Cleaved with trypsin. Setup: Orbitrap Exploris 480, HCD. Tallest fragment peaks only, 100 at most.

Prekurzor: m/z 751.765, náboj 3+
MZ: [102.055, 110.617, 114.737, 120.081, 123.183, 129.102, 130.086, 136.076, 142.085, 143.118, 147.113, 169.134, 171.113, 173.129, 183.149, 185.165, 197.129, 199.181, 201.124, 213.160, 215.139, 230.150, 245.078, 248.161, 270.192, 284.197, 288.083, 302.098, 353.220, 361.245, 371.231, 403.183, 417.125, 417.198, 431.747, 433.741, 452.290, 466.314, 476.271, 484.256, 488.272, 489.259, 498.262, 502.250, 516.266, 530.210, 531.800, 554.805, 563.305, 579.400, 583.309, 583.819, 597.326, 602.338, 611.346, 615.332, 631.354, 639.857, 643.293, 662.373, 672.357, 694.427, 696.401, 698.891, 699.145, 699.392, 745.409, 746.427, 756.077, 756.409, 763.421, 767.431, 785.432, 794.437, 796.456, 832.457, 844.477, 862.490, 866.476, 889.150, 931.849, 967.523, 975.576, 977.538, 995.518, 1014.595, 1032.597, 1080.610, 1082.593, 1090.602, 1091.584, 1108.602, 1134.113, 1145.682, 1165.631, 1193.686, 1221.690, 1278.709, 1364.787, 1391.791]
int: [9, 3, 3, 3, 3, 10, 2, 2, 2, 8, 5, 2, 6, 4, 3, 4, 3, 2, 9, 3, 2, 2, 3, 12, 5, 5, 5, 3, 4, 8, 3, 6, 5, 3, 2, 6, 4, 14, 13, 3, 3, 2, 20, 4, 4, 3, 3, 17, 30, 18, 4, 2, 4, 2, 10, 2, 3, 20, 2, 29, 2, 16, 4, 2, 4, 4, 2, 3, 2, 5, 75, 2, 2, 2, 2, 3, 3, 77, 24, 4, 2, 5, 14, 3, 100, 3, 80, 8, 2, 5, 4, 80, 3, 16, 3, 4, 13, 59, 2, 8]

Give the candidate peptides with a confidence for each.
RLPVIDGDELLGIVTVSDITK - 99%

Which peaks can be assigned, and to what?
995.518 → b9
1108.602 → b10
1032.597 → y10
862.490 → y8
763.421 → y7
1278.709 → b12
563.305 → y5
662.373 → y6
866.476 → b8
498.262 → b9++
639.857 → b12++
579.400 → b5
554.805 → b10++
1145.682 → y11
694.427 → b6
975.576 → y9
466.314 → b4
476.271 → y4
1221.690 → b11
248.161 → y2
129.102 → y1-H2O
611.346 → b11++
201.124 → int VT
102.055 → Imm-E
1080.610 → a10
1391.791 → b13
361.245 → y3
143.118 → int LG-CO
403.183 → int TVSD
171.113 → int LG
433.741 → b8++
270.192 → b2
147.113 → y1
284.197 → int LLG
967.523 → a9
288.083 → int DGD
417.125 → int DGDE
185.165 → int VI-CO
173.129 → int VT-CO
696.401 → b13++
1193.686 → a11
1091.584 → b10-NH3
844.477 → y8-H2O
371.231 → int GIVT
245.078 → int DE
213.160 → int VI
302.098 → int GDE
197.129 → int PV
417.198 → int SDIT
745.409 → y7-H2O
130.086 → y1-NH3
431.747 → y8++
215.139 → int IT
602.338 → b11-H2O++
489.259 → b9-H2O++
796.456 → b15++
169.134 → int PV-CO
230.150 → y2-H2O

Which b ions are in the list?
b2, b4, b5, b6, b8, b9, b10, b11, b12, b13 and b15.

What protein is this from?
CBS domain-containing protein (MMP1251, Q6LXU6, Methanococcus maripaludis), residues 104 to 124.

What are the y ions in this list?
y1, y2, y3, y4, y5, y6, y7, y8, y9, y10 and y11.

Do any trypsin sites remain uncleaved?
The sequence shows 1: after R1.